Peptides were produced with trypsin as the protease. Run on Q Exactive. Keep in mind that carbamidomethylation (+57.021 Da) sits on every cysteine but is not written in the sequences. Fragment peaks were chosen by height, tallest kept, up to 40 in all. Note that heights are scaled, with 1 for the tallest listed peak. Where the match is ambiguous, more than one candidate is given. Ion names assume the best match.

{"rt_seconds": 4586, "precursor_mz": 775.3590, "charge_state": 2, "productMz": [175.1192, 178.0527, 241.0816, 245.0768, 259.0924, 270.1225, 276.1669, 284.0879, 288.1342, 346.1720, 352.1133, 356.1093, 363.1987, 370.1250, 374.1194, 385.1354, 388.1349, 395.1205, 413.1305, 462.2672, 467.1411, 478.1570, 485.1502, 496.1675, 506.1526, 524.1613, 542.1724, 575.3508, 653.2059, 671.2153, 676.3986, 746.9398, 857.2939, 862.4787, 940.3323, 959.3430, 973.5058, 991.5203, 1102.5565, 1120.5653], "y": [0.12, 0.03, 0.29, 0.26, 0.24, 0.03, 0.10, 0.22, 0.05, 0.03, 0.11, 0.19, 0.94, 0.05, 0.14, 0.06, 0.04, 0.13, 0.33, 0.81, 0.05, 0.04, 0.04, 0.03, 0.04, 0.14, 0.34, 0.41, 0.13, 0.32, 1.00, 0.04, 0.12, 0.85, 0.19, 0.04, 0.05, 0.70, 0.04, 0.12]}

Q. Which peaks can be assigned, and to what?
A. 175.12 = y1, 276.17 = y2, 363.20 = y3, 462.27 = y4, 575.35 = y5, 676.40 = y6, 862.48 = y7, 991.52 = y8, 1120.57 = y9, 346.17 = y3-17, 973.51 = y8-18, 1102.56 = y9-18, 284.09 = b3-17, 413.13 = b4-17, 542.17 = b5-17, 671.22 = b6-17, 857.29 = b7-17, 241.08 = int. EE-18, 245.08 = int. DE, 259.09 = int. EE, 270.12 = int. WT-18, 288.13 = int. WT, 356.11 = int. DEE-18, 370.13 = int. EEE-18, 374.12 = int. DEE, 388.13 = int. EEE

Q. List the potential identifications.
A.
1. QGDEEEWTIVSTR: firm

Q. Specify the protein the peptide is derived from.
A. Titin (Ttn, A2ASS6), residues 28996 to 29008.

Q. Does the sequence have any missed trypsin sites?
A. Zero.

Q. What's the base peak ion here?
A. The signal at m/z 676.3986 corresponds to y6, namely the last 6 residues (TIVSTR), charge 1+.

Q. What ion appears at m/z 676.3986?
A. The peak at m/z 676.3986 is the ion y6, which here means the last 6 residues (TIVSTR), charge 1+.